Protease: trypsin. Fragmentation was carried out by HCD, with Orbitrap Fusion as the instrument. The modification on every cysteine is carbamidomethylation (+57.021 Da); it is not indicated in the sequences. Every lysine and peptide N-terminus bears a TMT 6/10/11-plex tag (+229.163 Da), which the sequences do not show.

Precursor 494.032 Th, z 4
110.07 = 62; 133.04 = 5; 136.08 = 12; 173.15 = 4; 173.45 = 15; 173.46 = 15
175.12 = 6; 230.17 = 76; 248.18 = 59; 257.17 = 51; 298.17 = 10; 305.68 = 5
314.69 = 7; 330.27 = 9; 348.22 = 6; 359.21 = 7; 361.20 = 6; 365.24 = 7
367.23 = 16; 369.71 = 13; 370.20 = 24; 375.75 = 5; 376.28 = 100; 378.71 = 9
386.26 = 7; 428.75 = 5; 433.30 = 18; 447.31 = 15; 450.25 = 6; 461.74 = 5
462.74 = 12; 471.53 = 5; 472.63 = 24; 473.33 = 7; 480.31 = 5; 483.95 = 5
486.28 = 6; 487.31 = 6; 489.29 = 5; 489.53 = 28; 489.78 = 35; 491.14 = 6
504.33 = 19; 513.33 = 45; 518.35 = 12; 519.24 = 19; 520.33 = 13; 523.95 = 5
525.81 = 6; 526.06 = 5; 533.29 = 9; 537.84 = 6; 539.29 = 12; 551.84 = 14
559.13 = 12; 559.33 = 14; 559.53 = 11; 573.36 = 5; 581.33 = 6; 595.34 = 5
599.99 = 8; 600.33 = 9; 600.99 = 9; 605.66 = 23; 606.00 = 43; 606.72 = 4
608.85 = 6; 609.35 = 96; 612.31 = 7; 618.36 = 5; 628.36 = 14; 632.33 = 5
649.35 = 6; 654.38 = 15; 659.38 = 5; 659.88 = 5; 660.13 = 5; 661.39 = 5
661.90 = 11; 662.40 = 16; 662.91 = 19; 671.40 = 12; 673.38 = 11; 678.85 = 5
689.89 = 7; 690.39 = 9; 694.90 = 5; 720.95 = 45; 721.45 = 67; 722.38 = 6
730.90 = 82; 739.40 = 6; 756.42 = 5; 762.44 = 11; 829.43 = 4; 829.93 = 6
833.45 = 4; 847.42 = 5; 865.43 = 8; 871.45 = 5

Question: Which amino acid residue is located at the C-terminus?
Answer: K = lysine.

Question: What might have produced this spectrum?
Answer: ECLKLDQDHK
ID confidence: secure, 99%

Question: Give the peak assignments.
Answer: immonium H at 110.07; immonium C(cam) at 133.04; tag ion at 230.17; y2²⁺ at 257.17; y3-H2O²⁺ at 305.68; y3²⁺ at 314.69; b1 at 359.21; y4-H2O²⁺ at 369.71; y4-NH3²⁺ at 370.20; y1 at 376.28; y4²⁺ at 378.71; b4-H2O²⁺ at 486.28; p-H2O⁴⁺ at 489.53; p-NH3⁴⁺ at 489.78; y2 at 513.33; b2 at 519.24; b9³⁺ at 533.29; b5²⁺ at 551.84; b6²⁺ at 609.35; y3 at 628.36; b3 at 632.33; y7²⁺ at 671.40; b7²⁺ at 673.38; b8-NH3²⁺ at 722.38; b8²⁺ at 730.90; y4-NH3 at 739.40; y4 at 756.42; y5 at 871.45

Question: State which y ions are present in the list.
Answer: y1, y2, y3, y4, y5 and y7.

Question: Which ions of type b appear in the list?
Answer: b1, b2, b3, b5, b6, b7, b8 and b9.